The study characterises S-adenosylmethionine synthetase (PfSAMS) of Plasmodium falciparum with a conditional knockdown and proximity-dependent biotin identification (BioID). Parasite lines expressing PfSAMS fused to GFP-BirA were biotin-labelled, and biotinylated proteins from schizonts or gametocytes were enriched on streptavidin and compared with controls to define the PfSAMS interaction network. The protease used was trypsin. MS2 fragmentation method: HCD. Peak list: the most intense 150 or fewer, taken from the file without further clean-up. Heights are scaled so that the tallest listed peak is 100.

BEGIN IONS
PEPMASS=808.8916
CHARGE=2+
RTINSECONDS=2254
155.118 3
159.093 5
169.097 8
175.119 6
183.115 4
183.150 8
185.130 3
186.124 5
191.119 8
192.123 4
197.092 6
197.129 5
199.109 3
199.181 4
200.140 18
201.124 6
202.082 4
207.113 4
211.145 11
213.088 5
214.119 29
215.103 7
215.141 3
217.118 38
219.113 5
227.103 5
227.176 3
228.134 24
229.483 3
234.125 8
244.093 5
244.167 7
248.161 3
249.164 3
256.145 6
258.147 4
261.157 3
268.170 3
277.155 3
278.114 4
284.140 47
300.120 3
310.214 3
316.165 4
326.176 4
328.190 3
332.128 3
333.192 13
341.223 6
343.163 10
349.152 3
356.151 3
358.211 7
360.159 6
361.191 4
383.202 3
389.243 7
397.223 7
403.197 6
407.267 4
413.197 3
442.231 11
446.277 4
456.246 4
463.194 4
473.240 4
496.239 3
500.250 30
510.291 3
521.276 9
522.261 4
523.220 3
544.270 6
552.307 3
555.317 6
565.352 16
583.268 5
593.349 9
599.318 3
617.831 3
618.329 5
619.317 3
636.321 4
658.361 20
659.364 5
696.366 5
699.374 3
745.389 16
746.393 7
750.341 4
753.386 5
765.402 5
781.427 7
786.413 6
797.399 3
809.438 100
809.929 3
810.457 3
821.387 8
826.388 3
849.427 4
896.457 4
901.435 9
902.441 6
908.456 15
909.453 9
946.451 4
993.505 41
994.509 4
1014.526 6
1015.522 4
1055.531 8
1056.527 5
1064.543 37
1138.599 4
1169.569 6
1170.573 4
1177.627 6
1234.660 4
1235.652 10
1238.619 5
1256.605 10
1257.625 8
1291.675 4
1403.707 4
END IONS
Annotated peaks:
mz,ion
333.192,y2
446.277,y3
658.361,y5
745.389,y6
908.456,y7
1055.531,y8
1169.569,y9
1256.605,y10
214.119,b2
361.191,b3
316.165,y2-NH3
544.270,y4-NH3
750.341,y12-H2O^2
197.092,b2-NH3
186.124,a2
159.093,immonium W
659.364,y5 M+1
746.393,y6 M+1
909.453,y7 M+1
1056.527,y8 M+1
1170.573,y9 M+1
Top hit: VNFSNFYSPDIWK, probability 0.99
Mods: none
Elemental formula: C78H105N17O21
Error: +1.0 ppm
Intensity explained: 18%
Cleavages seen: 9 of 12
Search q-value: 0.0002
Measured neutral mass: 1615.769 Da
Residues whose order the peaks leave open: V1-N2, P9-D10, W12-K13